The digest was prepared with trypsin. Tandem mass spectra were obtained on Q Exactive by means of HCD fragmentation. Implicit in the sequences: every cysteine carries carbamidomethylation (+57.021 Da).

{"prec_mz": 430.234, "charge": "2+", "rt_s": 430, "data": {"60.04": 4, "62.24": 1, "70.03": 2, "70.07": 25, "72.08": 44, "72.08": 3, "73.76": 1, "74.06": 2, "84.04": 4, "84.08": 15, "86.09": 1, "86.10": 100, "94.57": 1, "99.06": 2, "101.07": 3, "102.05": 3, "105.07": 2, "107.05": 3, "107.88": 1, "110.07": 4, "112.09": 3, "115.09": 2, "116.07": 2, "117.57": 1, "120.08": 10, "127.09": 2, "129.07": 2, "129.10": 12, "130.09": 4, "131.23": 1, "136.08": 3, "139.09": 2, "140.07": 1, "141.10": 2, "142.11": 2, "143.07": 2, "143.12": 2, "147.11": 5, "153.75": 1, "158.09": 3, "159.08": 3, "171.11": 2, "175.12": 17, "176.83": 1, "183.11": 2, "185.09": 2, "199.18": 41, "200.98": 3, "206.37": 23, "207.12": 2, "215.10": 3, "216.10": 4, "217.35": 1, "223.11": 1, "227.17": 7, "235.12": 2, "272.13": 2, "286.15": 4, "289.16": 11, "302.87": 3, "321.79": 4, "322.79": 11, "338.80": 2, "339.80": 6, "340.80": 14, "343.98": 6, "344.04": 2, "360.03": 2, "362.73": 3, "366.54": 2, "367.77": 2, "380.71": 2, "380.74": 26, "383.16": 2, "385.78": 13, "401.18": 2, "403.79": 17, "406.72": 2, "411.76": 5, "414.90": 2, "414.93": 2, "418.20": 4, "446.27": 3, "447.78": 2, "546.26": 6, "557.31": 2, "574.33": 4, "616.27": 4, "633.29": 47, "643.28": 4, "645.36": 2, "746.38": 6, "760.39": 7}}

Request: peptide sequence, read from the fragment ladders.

Charge 2+ and m/z 430.234 put the neutral mass of the precursor at 858.453 Da.

We read the y series from the C-terminus, starting from water plus a proton (19.018):
y1 175.12: +156.10 = R
y2 289.16: +114.04 = N
y3 418.20: +129.04 = E
y4 546.26: +128.06 = Q
y5 633.29: +87.03 = S
y6 746.38: +113.09 = L/I
Final y -> MH+: 113.08 = L/I

Sequence matched: LLSQENR (theoretical mass 858.456 Da). The steps do not tell L from I, so the letters chosen there are not shown by the ladders.

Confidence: very strong, 99%
Annotated peaks: y1 (175.12) | y2 (289.16) | y3 (418.20) | y4 (546.26) | y5 (633.29) | y6 (746.38) | b2 (227.17) | y1-NH3 (158.09) | y2-NH3 (272.13) | y3-NH3 (401.18) | y5-NH3 (616.27) | a2 (199.18) | immonium S (60.04) | immonium E-H2O (84.04) | immonium L/I (86.10) | immonium Q (101.07) | immonium E (102.05) | immonium R-NH3 (112.09)